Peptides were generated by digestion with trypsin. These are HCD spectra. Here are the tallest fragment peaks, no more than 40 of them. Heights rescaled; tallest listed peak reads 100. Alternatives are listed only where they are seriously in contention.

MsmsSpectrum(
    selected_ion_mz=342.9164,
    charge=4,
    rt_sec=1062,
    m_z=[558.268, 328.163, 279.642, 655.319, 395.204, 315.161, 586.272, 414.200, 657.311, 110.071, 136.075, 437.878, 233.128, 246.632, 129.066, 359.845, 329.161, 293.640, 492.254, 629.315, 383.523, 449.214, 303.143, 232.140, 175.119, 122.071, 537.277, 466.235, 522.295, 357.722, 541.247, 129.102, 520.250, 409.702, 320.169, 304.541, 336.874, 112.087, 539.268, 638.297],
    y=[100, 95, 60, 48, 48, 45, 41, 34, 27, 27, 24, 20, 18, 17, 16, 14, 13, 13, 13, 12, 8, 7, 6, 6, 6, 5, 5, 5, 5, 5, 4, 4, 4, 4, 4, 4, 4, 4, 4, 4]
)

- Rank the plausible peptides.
  GAYREHPYGRY - very strong

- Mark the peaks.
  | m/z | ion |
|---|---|
| 558.268 | y4 |
| 328.163 | y5++ |
| 655.319 | y5 |
| 395.204 | y3 |
| 586.272 | internal-YREH |
| 414.200 | y9+++ |
| 110.071 | imm(H) |
| 136.075 | imm(Y) |
| 437.878 | y10+++ |
| 129.066 | b2 |
| 359.845 | y8+++ |
| 449.214 | internal-YRE |
| 520.250 | internal-AYRE |
| 320.169 | y2-H2O |
| 112.087 | imm(R-NH3) |
| 539.268 | y8++ |
| 638.297 | y5-NH3 |

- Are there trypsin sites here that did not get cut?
  It contains 2, located after R4 and R10.